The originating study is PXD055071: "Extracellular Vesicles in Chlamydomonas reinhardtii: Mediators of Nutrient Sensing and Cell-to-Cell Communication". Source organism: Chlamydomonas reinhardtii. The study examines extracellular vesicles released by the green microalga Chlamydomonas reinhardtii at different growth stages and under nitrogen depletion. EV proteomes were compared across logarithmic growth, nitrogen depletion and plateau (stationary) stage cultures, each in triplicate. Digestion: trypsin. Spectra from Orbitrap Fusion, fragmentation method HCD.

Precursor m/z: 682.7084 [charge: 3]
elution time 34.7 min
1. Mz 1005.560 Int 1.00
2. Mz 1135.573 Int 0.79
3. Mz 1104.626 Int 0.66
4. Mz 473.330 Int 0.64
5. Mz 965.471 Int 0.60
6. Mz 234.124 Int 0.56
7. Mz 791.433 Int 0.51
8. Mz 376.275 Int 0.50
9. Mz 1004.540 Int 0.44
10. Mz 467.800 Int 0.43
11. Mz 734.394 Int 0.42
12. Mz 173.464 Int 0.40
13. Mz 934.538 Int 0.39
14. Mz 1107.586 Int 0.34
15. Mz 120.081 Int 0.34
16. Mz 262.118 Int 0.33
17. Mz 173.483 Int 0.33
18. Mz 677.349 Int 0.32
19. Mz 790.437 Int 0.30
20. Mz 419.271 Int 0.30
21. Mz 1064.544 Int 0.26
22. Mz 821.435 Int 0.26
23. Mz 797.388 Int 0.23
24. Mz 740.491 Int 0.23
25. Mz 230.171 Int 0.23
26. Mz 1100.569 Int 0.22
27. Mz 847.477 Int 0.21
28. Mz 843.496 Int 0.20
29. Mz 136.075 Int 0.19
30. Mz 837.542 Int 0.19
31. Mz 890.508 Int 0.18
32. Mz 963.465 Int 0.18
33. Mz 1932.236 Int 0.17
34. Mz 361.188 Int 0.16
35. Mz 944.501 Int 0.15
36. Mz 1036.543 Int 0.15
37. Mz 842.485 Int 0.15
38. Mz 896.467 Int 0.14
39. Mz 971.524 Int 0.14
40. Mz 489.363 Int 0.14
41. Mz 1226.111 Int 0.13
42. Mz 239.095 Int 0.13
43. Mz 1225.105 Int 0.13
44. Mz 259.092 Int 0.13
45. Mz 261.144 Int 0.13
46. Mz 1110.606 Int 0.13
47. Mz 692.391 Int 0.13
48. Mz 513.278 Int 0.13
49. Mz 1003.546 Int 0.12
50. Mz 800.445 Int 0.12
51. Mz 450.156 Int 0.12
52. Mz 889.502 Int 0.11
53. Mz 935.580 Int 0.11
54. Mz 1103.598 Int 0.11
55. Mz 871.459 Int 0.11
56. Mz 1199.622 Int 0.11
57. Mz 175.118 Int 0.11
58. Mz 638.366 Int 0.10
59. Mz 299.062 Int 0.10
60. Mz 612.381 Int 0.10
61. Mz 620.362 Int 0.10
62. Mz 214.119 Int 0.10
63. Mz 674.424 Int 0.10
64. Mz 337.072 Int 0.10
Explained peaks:
mz,ion
175.118,y1 +R
734.394,y8
847.477,y9 +L
842.485,b6
971.524,b7 +E
1100.569,b8 +E
1199.622,b9 +V
120.081,imm F
230.171,whole tag
Sequence: [TMT6plex]-LLAADEEEVLGGAVGAFR
ID confidence: 90%
Modified residues: a TMT 6/10/11-plex tag on the N-terminus
Calculated monoisotopic mass: 2045.0996 Da
Matched intensity: 12%
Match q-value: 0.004
Protein: Uncharacterized protein (CHLRE_06g300550v5, A0A2K3DQY7)
Residues: 678-695
Order not shown by the fragments: L1-E6, G11-F17